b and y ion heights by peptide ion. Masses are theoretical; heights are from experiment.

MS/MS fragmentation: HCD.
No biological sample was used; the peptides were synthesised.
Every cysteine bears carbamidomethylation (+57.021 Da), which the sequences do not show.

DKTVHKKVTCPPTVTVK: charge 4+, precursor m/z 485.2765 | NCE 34
- 644.398 | 1000 = y6
- 371.229 | 620 = y7 2+
- 599.324 | 610 = b10 2+
- 147.113 | 470 = y1
- 741.451 | 470 = y7
- 547.345 | 450 = y5
- 432.236 | 390 = b11 3+
- 399.885 | 380 = b10 3+
- 347.229 | 250 = y3
- 446.297 | 240 = y4
- 244.129 | 160 = b2
- 246.181 | 140 = y2
- 581.304 | 120 = b5
- 322.703 | 100 = y6 2+
- 468.785 | 100 = b8 2+
- 345.177 | 90 = b3
- 346.542 | 90 = b9 3+
- 291.156 | 80 = b5 2+
- 647.850 | 80 = b11 2+
- 746.901 | 80 = b13 2+
- 464.587 | 60 = b12 3+
- 498.270 | 60 = b13 3+
- 444.245 | 50 = b4
- 355.203 | 40 = b6 2+

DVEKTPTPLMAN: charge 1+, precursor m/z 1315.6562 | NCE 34
- 545.275 | 1000 = y5
- 573.288 | 610 = b5
- 743.376 | 560 = y7
- 344.145 | 170 = b3
- 472.240 | 170 = b4
- 771.388 | 160 = b7
- 844.423 | 160 = y8
- 215.103 | 130 = b2
- 335.138 | 120 = y3
- 670.341 | 90 = b6
- 646.323 | 70 = y6
- 972.518 | 70 = y9
- 1183.603 | 70 = b11
- 1112.566 | 50 = b10
- 981.525 | 40 = b9
- 1101.561 | 40 = y10
- 133.061 | 30 = y1
- 204.098 | 20 = y2
- 448.222 | 10 = y4

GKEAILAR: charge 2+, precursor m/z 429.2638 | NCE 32
- 672.404 | 1000 = y6
- 543.361 | 560 = y5
- 175.119 | 480 = y1
- 186.124 | 290 = b2
- 472.324 | 200 = y4
- 359.240 | 180 = y3
- 246.156 | 110 = y2
- 315.166 | 90 = b3
- 342.208 | 80 = b7 2+
- 386.203 | 50 = b4
- 400.753 | 40 = y7 2+
- 499.287 | 30 = b5

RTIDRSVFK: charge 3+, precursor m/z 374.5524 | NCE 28
- 414.738 | 1000 = b7 2+
- 488.272 | 784 = b8 2+
- 365.204 | 689 = b6 2+
- 147.113 | 406 = y1
- 321.688 | 243 = b5 2+
- 318.695 | 176 = y5 2+
- 486.267 | 176 = b4
- 294.181 | 135 = y2
- 258.156 | 54 = b2
- 371.240 | 41 = b3
- 480.282 | 41 = y4
- 483.274 | 27 = y8 2+
- 828.469 | 27 = b7

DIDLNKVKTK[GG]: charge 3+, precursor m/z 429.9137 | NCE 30
- 530.311 | 1000 = y8 2+
- 229.118 | 590 = b2
- 589.367 | 310 = y4
- 344.145 | 240 = b3
- 490.298 | 230 = y3
- 261.156 | 220 = y1
- 717.462 | 220 = y5
- 362.203 | 210 = y2
- 416.256 | 210 = y6 2+
- 472.798 | 160 = y7 2+
- 831.505 | 150 = y6
- 359.235 | 60 = y5 2+
- 798.436 | 50 = b7
- 586.854 | 30 = y9 2+
- 457.229 | 20 = b4
- 926.531 | 20 = b8
- 1027.578 | 10 = b9

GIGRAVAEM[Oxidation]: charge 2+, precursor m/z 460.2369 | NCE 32
- 166.053 | 1000 = y1
- 754.421 | 690 = b8
- 625.378 | 600 = b7
- 554.341 | 420 = b6
- 749.361 | 310 = y7
- 455.272 | 140 = b5
- 384.235 | 110 = b4
- 295.096 | 80 = y2
- 366.133 | 80 = y3
- 171.113 | 60 = b2

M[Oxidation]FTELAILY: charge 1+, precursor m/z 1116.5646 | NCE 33
- 295.111 | 1000 = b2
- 709.323 | 770 = b6
- 525.201 | 580 = b4
- 638.285 | 470 = b5
- 396.159 | 450 = b3
- 822.407 | 100 = b7
- 295.165 | 50 = y2

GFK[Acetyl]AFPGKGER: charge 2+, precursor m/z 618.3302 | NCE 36
- 643.352 | 1000 = y6
- 861.458 | 720 = y8
- 375.203 | 520 = b3
- 790.421 | 440 = y7
- 1031.563 | 150 = y9
- 175.119 | 140 = y1
- 446.240 | 110 = b4
- 516.285 | 80 = y9 2+
- 546.299 | 80 = y5
- 205.097 | 70 = b2
- 322.180 | 60 = y6 2+
- 361.183 | 40 = y3
- 395.714 | 40 = y7 2+
- 489.278 | 30 = y4
- 297.158 | 10 = b5 2+

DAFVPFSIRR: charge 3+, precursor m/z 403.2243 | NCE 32
- 388.232 | 1000 = y6 2+
- 437.767 | 190 = y7 2+
- 175.119 | 150 = y1
- 511.301 | 150 = y8 2+
- 775.457 | 100 = y6
- 187.071 | 90 = b2
- 531.336 | 50 = y4
- 678.405 | 50 = y5
- 339.706 | 40 = y5 2+
- 334.140 | 30 = b3
- 266.172 | 20 = y4 2+
- 546.819 | 10 = y9 2+

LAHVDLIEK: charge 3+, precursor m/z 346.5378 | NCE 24
- 462.761 | 1000 = y8 2+
- 536.283 | 310 = b5
- 649.367 | 250 = b6
- 716.419 | 250 = y6
- 427.243 | 240 = y7 2+
- 389.239 | 170 = y3
- 276.155 | 160 = y2
- 147.113 | 130 = y1
- 617.350 | 130 = y5
- 322.187 | 100 = b3
- 268.645 | 90 = b5 2+
- 502.324 | 90 = y4
- 195.123 | 30 = y3 2+
- 421.256 | 20 = b4
- 762.451 | 20 = b7
- 251.665 | 10 = y4 2+

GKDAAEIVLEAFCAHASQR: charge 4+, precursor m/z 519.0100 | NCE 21
- 645.306 | 1000 = y11 2+
- 588.764 | 850 = y10 2+
- 524.243 | 500 = y9 2+
- 685.352 | 430 = b7
- 784.420 | 290 = b8
- 488.725 | 220 = y8 2+
- 430.540 | 210 = y11 3+
- 694.841 | 190 = y12 2+
- 572.267 | 160 = b6
- 392.714 | 130 = b8 2+
- 343.179 | 70 = b7 2+
- 449.256 | 60 = b9 2+
- 463.563 | 60 = y12 3+
- 415.190 | 50 = y7 2+
- 443.225 | 30 = b5
- 461.247 | 30 = y4
- 513.777 | 30 = b10 2+
- 897.504 | 30 = b9
- 186.124 | 20 = b2
- 335.175 | 20 = y6 2+
- 501.258 | 20 = y13 3+
- 598.306 | 20 = y5
- 669.343 | 20 = y6
- 751.383 | 20 = y13 2+
- 829.373 | 20 = y7
- 326.152 | 10 = y8 3+
- 390.210 | 10 = y3

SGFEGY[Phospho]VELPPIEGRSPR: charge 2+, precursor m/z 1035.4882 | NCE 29
- 1008.559 | 1000 = y9
- 1062.418 | 280 = b9
- 504.783 | 210 = y9 2+
- 949.334 | 210 = b8
- 572.326 | 170 = y5
- 825.406 | 130 = y14 2+
- 272.172 | 120 = y2
- 625.846 | 100 = y11 2+
- 675.380 | 100 = y12 2+
- 911.506 | 100 = y8
- 721.223 | 90 = b6
- 561.325 | 80 = y10 2+
- 820.291 | 80 = b7
- 701.369 | 70 = y6
- 1121.643 | 70 = y10
- 359.204 | 50 = y3
- 1250.685 | 30 = y11
- 175.119 | 20 = y1
- 515.305 | 20 = y4
- 796.895 | 20 = y13 2+
- 889.927 | 20 = y15 2+
- 991.972 | 20 = y17 2+
- 1159.471 | 20 = b10
- 292.129 | 10 = b3
- 421.172 | 10 = b4
- 814.453 | 10 = y7

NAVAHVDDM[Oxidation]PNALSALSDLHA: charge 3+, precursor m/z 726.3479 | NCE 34
- 227.114 | 1000 = y2
- 969.409 | 990 = b9
- 813.410 | 970 = y8
- 626.275 | 670 = b12 2+
- 822.374 | 550 = b8
- 655.341 | 390 = y6
- 926.494 | 380 = y9
- 186.087 | 370 = b2
- 542.257 | 370 = y5
- 285.156 | 360 = b3
- 340.198 | 360 = y3
- 592.320 | 300 = b6
- 997.531 | 260 = y10
- 493.252 | 220 = b5
- 455.225 | 180 = y4
- 590.756 | 180 = b11 2+
- 707.347 | 170 = b7
- 485.208 | 150 = b9 2+
- 411.691 | 60 = b8 2+